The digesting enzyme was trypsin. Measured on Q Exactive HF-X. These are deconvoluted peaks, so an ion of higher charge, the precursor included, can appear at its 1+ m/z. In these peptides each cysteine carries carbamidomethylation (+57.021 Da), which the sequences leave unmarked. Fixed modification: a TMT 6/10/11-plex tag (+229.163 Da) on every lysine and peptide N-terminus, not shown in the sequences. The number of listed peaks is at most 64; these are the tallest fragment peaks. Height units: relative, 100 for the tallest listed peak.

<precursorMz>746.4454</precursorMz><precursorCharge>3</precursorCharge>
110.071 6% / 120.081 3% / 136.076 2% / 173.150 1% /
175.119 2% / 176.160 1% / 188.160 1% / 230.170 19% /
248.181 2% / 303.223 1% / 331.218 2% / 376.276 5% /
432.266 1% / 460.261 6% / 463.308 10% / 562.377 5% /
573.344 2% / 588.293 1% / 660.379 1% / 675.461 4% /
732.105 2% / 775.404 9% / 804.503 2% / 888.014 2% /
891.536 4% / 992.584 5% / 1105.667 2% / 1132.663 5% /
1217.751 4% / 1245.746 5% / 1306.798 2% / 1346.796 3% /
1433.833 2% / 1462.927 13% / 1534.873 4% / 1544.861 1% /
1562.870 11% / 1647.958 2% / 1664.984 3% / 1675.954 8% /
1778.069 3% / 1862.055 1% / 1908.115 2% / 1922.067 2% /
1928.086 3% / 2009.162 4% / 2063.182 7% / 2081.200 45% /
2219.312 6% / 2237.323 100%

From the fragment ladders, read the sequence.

Charge 3+ and m/z 746.4454 put the neutral mass of the precursor at 2236.314 Da.

y ladder as read from the C-terminus, with water plus a proton (19.018) as the base:
y1 376.276: +357.258 = K(+229.16)
y2 463.308: +87.032 = S
y3 562.377: +99.069 = V
y4 675.461: +113.084 = L/I
y5 804.503: +129.042 = E
y6 891.536: +87.033 = S
y7 992.584: +101.048 = T
y8 1105.667: +113.083 = L/I
y9 1462.927: +357.260 = K(+229.16)
y11 1664.984: +202.057 = a gap that fits D + S (order open)
y12 1778.069: +113.085 = L/I
MH+ minus the last y ion: 459.25 = a gap that fits E + T, or M + V, after taking off the terminal +229.16 (order open)

For the b series, read from the N-terminus and start from a proton (1.007):
b1 331.218: +330.211 = T with the terminal +229.16
b2 460.261: +129.043 = E
b3 573.344: +113.083 = L/I
b4 660.379: +87.035 = S
b5 775.404: +115.025 = D
b6 1132.663: +357.259 = K(+229.16)
b7 1245.746: +113.083 = L/I
b8 1346.796: +101.050 = T
b9 1433.833: +87.037 = S
b10 1562.870: +129.037 = E
b11 1675.954: +113.084 = L/I
b13 1862.055: +186.101 = a gap that fits S + V (order open)
Remaining mass between the last b ion and MH+ - H2O: 357.26 = K(+229.16)

Sequence matched: TEISDKITSELVSK (theoretical mass 2236.313 Da). The mass differences alone cannot distinguish L from I.

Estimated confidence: confident, 99%
Annotation:
2237.323  precursor
230.170  tag ion
1462.927  y9
1562.870  b10
463.308  y2
775.404  b5
1675.954  b11
460.261  b2
376.276  y1
1132.663  b6
992.584  y7
562.377  y3
1245.746  b7
1534.873  a10
1217.751  a7
891.536  y6
675.461  y4
1664.984  y11
1346.796  b8
1778.069  y12
573.344  b3
331.218  b1
1433.833  b9
888.014  b12^2
804.503  y5
1647.958  y11-NH3
1105.667  y8
1544.861  b10-H2O
303.223  a1
432.266  a2
1862.055  b13
660.379  b4